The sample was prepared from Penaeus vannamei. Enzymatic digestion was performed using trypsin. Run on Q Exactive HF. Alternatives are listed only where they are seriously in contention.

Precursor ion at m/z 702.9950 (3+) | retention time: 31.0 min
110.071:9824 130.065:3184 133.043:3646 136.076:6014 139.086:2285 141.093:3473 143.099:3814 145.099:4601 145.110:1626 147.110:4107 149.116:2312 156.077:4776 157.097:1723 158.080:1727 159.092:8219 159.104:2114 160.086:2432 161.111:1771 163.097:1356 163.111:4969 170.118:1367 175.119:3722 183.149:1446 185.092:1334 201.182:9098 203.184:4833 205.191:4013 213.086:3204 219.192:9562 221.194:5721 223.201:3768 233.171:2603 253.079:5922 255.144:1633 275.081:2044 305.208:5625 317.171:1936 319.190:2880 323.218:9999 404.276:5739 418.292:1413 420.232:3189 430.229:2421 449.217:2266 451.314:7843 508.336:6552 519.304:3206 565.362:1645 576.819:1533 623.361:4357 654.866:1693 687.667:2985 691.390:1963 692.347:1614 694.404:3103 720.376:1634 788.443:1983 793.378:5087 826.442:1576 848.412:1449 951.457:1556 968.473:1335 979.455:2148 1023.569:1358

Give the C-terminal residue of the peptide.
K (lysine).

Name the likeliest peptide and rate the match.
* [+304.2054]-VDC[+57.0215]NWC[+57.0215]NC[+57.0215]AN[+0.9840]GK[+304.2054] | very high, 99%

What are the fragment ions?
133.043: C(cam) immonium, 159.092: W immonium, 305.208: tag ion, 404.276: b1, 451.314: y1, 508.336: y2, 519.304: b2, 623.361: y3, 694.404: y4, 793.378: b4, 951.457: a5, 968.473: y6, 979.455: b5

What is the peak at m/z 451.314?
m/z 451.314 represents y1, namely the last residue (K), charge 1+.

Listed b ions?
b1, b2, b4 and b5.

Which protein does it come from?
Pacifastin light chain (C7M84_012148, A0A423SZH0), residues 327 to 338 (other genes whose proteins hold it: 2).